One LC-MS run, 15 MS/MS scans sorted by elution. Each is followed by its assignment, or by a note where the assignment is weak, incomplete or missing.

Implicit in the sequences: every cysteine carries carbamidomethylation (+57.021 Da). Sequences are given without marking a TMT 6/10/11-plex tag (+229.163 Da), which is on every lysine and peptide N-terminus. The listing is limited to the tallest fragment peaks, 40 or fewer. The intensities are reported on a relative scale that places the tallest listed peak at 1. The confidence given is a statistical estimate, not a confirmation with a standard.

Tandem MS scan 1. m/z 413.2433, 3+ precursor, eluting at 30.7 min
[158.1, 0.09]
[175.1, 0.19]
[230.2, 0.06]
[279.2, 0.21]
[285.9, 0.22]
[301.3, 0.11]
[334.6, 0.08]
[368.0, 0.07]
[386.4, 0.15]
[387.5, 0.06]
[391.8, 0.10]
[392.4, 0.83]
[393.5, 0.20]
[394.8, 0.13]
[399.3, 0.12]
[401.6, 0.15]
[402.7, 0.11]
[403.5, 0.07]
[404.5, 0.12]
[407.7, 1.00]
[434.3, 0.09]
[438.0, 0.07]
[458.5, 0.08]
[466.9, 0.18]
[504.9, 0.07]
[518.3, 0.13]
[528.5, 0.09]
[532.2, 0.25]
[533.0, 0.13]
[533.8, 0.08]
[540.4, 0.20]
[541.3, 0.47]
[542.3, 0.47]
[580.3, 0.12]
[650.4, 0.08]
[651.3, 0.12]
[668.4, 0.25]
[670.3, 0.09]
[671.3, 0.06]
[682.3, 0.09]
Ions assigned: no ion series assigned
Rank 1: unassigned

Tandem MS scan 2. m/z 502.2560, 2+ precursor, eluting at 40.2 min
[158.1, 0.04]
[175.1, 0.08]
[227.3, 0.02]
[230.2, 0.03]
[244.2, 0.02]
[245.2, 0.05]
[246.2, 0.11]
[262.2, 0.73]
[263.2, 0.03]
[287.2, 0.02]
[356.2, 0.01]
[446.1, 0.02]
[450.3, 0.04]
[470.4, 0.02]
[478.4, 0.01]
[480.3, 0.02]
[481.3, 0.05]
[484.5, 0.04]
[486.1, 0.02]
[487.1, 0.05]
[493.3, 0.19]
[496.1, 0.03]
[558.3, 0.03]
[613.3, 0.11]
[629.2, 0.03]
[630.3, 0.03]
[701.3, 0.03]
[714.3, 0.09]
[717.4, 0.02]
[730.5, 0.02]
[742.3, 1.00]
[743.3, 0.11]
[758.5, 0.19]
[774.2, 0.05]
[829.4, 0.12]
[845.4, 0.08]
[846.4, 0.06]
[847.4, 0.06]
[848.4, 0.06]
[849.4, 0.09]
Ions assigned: no ion series assigned
Rank 1: no reliable match

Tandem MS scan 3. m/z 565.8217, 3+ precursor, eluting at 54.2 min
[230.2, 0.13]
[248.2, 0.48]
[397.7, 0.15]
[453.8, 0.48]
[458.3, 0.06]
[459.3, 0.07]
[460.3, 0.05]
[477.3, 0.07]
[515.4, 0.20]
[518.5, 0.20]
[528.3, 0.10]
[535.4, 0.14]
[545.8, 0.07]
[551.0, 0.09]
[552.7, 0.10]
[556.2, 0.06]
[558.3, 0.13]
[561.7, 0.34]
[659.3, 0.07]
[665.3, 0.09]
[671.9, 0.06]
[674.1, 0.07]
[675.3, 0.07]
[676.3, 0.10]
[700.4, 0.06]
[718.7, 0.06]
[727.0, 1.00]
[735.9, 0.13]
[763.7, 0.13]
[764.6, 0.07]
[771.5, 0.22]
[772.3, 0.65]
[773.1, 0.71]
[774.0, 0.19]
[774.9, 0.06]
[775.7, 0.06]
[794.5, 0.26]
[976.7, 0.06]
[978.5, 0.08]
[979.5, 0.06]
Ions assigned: no ion series assigned
Rank 1: unassigned

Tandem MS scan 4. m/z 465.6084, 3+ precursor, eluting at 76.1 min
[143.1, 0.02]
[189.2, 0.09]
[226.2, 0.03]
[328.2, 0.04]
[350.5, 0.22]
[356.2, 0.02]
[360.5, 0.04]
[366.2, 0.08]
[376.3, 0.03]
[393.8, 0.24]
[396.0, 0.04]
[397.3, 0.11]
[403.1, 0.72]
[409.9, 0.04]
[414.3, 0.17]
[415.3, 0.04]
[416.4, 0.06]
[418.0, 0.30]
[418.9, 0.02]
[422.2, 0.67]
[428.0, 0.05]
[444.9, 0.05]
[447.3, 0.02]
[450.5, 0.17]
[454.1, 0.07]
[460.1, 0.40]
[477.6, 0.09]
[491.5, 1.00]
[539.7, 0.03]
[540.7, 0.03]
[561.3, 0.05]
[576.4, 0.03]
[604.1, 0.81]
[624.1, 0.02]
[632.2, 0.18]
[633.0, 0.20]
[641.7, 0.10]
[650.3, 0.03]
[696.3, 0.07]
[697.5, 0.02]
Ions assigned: b6++ = 491.5 | b8++ = 604.1 | b8+++ = 403.1 | b9+++ = 422.2 | prec-H2O+++ = 460.1 | b5++ = 418.0 | b9++ = 632.2 | y4 = 414.3 | y4-NH3 or b8-H2O+++ = 397.3 | y2 = 189.2 | y5 = 561.3 | y4 M+1 = 415.3
Rank 1: RPLTHFPQGL - fairly confident, 85%
Backbone bonds with an ion: 4 of 9
Order not shown by the fragments: R1-H5, P7-Q8

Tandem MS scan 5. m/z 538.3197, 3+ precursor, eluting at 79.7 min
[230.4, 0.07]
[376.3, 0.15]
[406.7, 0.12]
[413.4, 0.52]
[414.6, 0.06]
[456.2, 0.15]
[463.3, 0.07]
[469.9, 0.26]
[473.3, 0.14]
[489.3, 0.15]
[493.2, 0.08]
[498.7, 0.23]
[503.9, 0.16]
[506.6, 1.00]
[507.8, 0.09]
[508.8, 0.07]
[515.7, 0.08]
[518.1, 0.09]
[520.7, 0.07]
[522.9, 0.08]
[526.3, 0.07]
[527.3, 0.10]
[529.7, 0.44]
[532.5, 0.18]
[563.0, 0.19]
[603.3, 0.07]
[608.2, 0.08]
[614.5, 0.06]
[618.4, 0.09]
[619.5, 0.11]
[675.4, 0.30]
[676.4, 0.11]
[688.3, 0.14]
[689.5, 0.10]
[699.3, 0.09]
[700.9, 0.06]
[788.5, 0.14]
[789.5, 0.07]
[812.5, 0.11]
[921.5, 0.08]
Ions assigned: b5++ = 413.4 | y4 = 675.4 | b6++ = 469.9 | b7++ = 498.7 | b8++ = 563.0 | prec-H2O+++ = 532.5 | y2 = 489.3 | y1 = 376.3 | b4 = 688.3 | y5 = 788.5 | y4 M+1 = 676.4 | b9++ = 619.5 | y3 = 618.4 | y5 M+1 = 789.5 | y6++ = 463.3
Rank 1: TPPYHLGEIK - fairly confident, 85%
Backbone bonds with an ion: 6 of 9
Order not shown by the fragments: T1-Y4

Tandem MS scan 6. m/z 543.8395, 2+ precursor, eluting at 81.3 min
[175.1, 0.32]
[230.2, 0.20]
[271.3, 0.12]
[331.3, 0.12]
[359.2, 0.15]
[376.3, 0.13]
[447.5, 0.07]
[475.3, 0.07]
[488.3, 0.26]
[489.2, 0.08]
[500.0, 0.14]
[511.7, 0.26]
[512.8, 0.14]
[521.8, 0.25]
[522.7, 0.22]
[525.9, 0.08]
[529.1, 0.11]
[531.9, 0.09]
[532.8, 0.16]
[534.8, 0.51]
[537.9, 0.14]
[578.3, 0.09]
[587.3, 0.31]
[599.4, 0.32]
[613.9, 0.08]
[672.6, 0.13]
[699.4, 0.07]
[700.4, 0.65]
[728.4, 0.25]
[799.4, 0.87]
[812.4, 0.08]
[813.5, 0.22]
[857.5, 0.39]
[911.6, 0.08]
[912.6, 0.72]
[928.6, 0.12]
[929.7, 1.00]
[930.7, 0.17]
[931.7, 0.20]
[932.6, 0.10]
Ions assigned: no ion series assigned
Rank 1: unassigned

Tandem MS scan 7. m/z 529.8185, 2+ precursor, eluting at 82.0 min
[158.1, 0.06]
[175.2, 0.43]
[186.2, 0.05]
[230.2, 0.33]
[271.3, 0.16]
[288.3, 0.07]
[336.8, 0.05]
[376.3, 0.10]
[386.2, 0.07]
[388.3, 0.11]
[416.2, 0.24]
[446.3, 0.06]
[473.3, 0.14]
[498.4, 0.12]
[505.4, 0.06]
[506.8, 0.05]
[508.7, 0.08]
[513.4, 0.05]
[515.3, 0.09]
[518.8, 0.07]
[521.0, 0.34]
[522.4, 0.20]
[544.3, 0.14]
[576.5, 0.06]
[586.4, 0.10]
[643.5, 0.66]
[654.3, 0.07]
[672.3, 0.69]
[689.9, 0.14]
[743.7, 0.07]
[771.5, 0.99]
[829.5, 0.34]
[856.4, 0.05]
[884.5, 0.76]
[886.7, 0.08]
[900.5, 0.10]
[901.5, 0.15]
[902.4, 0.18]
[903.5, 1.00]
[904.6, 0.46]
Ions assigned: b5 = 771.5 | b6 = 884.5 | b4 = 672.3 | y6 = 643.5 | y1 = 175.2 | prec-H2O++ = 521.0 | b1 = 416.2 | y2-NH3 = 271.3 | b3 = 544.3 | b2 = 473.3 | a1 = 388.3 | y5 = 586.4 | y4 = 515.3 | b4-H2O = 654.3 | y2 = 288.3 | y1-NH3 = 158.1
Rank 1: WGAQVLR - fairly confident, 95%
Backbone bonds with an ion: 6 of 6
Order not shown by the fragments: none

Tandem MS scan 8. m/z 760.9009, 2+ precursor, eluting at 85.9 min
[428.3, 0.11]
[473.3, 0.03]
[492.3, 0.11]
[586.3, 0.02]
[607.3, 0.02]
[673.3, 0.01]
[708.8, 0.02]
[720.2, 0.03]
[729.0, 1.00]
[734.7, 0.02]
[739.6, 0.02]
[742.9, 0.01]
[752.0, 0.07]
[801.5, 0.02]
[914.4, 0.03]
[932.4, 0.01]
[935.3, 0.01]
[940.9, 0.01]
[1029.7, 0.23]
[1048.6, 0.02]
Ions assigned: no ion series assigned
Rank 1: no peptide assigned

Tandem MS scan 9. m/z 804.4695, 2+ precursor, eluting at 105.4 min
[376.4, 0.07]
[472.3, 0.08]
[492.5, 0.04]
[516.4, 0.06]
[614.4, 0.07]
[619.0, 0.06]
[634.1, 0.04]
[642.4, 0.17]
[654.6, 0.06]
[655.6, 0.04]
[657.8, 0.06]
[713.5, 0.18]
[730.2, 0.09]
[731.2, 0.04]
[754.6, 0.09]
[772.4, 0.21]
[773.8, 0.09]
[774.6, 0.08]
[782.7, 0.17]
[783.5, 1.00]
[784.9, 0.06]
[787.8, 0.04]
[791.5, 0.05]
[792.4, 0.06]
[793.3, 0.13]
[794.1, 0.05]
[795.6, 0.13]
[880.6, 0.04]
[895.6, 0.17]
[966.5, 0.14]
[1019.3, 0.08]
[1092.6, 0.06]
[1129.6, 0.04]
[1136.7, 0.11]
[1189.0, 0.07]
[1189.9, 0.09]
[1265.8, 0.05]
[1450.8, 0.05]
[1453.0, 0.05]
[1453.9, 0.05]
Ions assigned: b5 = 713.5 | b4 = 642.4 | y9 = 895.6 | y10 = 966.5 | prec-H2O++ = 795.6 | y12 = 1136.7 | b2 = 472.3 | a4 = 614.4 | b6-H2O = 792.4 | y13 = 1265.8
Rank 1: IEGIAPGPASLTPR - fairly confident, 85%
Backbone bonds with an ion: 4 of 13
Order not shown by the fragments: G3-I4, P6-R14

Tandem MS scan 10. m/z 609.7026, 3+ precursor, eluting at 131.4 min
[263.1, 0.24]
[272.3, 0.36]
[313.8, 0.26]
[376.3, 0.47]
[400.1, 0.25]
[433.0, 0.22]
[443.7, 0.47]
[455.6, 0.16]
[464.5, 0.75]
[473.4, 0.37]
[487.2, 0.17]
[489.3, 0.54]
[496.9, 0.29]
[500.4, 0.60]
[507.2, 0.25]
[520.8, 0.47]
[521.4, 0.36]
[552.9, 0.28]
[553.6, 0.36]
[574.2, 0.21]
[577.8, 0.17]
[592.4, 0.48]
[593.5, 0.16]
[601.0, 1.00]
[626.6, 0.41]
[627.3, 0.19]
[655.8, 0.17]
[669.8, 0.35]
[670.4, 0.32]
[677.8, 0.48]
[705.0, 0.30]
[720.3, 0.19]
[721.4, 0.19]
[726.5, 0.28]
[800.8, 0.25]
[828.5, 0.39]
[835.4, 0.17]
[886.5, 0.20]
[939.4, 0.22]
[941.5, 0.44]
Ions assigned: y6++ = 500.4 | y2 = 489.3 | b8-H2O++ = 592.4 | y1 = 376.3 | y5++ = 443.7 | b6 = 941.5 | y3 = 626.6 | b5 = 828.5 | b9++ = 669.8 | b10++ = 726.5 | y3++ = 313.8 | y5 = 886.5
Rank 1: IWGIELPYHLK - leaning, 80%

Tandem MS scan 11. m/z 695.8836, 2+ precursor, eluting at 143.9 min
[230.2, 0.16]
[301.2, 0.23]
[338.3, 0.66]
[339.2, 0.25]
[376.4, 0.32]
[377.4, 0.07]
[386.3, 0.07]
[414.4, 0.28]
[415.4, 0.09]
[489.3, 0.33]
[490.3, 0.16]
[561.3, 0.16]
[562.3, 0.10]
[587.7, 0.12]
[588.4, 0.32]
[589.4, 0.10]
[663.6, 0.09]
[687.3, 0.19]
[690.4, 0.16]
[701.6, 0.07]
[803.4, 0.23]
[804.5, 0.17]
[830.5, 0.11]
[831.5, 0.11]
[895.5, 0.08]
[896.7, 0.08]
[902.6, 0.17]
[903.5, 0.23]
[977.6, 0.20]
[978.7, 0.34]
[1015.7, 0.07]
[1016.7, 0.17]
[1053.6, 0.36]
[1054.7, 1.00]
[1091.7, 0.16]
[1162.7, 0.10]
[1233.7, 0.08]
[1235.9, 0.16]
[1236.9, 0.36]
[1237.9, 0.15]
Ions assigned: no ion series assigned
Rank 1: unassigned

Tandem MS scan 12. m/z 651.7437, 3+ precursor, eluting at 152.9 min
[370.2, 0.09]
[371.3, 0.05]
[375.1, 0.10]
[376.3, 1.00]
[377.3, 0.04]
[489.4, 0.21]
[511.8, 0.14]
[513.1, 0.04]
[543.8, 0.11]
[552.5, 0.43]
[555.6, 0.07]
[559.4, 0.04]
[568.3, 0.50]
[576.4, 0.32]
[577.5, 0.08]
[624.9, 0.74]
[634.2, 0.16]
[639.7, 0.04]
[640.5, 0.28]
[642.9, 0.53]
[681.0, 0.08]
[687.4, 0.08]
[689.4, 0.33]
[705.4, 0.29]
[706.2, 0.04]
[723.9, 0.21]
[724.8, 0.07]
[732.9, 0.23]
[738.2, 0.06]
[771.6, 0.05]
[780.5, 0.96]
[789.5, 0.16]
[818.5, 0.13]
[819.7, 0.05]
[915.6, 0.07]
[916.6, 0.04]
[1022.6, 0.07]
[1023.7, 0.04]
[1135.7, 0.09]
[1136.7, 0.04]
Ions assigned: y1 = 376.3 | b14-H2O++ = 780.5 | b11++ = 624.9 | b10++ = 568.3 | b12++ = 689.4 | y3 = 576.4 | b4 = 640.5 | b13++ = 732.9 | y2 = 489.4 | b13-H2O++ = 723.9 | b14++ = 789.5 | b9++ = 511.8 | y5 = 818.5 | b10 = 1135.7 | y4-H2O = 687.4 | y3 M+1 = 577.5 | b9 = 1022.6 | y5 M+1 = 819.7 | y1 M+1 = 377.3 | b9 M+1 = 1023.7 | b10 M+1 = 1136.7
Rank 1: LLALPNGGGLLESLK - confident, 99%
Backbone bonds with an ion: 7 of 14
Order not shown by the fragments: L1-L4, P5-G9

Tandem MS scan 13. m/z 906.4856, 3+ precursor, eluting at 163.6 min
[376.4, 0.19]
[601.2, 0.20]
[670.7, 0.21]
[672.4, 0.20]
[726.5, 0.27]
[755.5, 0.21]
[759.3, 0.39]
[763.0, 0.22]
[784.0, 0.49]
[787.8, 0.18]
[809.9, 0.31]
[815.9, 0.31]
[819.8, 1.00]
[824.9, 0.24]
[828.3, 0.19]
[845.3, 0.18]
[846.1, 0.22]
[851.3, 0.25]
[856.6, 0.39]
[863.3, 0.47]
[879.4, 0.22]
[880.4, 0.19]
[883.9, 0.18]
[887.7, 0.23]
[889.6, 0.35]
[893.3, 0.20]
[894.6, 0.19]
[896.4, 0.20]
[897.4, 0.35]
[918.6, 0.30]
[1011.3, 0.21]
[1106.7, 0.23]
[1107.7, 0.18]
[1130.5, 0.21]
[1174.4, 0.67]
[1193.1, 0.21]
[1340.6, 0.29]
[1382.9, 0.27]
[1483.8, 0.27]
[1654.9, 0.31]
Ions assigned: no ion series assigned
Rank 1: no confident match

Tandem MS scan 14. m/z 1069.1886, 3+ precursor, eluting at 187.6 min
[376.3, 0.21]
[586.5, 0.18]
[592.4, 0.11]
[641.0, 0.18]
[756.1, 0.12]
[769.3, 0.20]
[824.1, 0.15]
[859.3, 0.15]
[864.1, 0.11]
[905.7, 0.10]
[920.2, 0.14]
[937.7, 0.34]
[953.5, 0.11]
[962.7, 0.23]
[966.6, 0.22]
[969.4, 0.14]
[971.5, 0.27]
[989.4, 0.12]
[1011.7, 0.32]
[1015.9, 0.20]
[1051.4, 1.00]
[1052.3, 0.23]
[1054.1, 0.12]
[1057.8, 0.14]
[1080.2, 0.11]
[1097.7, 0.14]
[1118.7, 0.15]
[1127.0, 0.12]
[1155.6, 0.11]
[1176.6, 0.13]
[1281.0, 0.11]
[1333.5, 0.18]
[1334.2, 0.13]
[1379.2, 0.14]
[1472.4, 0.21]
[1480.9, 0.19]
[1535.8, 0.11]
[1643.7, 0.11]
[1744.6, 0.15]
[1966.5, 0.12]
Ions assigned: no ion series assigned
Rank 1: no reliable match

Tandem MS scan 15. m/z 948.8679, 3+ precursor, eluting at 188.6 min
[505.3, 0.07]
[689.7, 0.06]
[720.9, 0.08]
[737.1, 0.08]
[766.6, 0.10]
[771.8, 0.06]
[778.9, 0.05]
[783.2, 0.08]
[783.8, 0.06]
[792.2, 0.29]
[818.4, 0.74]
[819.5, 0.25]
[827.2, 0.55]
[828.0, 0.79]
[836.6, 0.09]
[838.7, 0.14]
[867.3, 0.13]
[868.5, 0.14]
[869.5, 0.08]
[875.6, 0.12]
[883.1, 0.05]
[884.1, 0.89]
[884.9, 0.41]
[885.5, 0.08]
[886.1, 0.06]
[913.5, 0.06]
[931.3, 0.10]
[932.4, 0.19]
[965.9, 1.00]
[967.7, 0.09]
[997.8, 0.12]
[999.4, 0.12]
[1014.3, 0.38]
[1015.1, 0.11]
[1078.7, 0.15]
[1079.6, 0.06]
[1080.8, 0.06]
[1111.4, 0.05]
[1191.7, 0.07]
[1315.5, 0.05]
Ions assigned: y6 = 965.9 | b14++ = 884.1 | y5 = 818.4 | b13++ = 827.2 | b16++ = 1014.3 | b12++ = 792.2 | y5 M+1 = 819.5 | y7 = 1078.7 | b6 = 868.5 | b7 = 997.8 | b6 M+1 = 869.5 | y11++ = 737.1 | b12-H2O++ = 783.2 | y8 = 1191.7 | y2 = 505.3 | y7 M+1 = 1079.6
Rank 1: LAEILVETCNPLALIFPTDEK - fairly confident, 90%
Backbone bonds with an ion: 9 of 20
Order not shown by the fragments: L1-V6, T8-N10, P11-L12, P17-D19, E20-K21

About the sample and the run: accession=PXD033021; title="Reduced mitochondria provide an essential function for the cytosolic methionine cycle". The material is from Paratrimastix pyriformis. The study maps the subcellular proteome of the free-living anaerobic flagellate Paratrimastix pyriformis, which has reduced mitochondria, using LOPIT. Differential centrifugation fractions were TMT-labelled, pooled into one multiplex and split into high-pH reversed-phase fractions, to assign proteins to organelles including those of one-carbon folate metabolism. Sample conditions: material: cells; tmt channels: differential centrifugation subcellular fractions (LOPIT). Digest: trypsin. Instrument: Orbitrap Fusion, CID. MS2 resolution: low (0.5 m/z tolerance).